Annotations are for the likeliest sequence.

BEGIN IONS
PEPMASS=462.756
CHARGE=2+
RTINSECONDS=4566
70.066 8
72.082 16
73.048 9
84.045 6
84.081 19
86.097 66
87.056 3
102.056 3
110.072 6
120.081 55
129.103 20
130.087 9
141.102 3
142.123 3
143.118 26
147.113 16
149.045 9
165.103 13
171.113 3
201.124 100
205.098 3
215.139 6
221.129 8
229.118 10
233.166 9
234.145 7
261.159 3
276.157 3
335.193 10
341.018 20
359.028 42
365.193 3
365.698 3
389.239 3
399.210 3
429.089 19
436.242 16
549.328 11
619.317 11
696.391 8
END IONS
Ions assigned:
  147.113 y(1) +K
  234.145 y(2) +S
  335.193 y(3) +T
  436.242 y(4) +T
  549.328 y(5) +I
  696.391 y(6) +F
  229.118 b(2) +DI
  129.103 y(1)-H2O
  130.087 y(1)-NH3
  201.124 a(2)
  215.139 IT internal
  233.166 IF-CO internal
  261.159 IF internal
  84.081 Imm-K-NH3
  86.097 Imm-L/I
  120.081 Imm-F
Candidates, best first:
#1 DIFITTSK: 0.99
Modified residues: none | Theoretical neutral mass: 923.4964 Da | Intensity explained: 62% | Source protein: Thiaminase II (tenA, A0AAE7P8M3) | Location: 198-205 | Taxon: Helicobacter pylori | Order not shown by the fragments: D1-I2

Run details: Sample details: organism: Helicobacter pylori. The protein sample was treated with trypsin for digestion.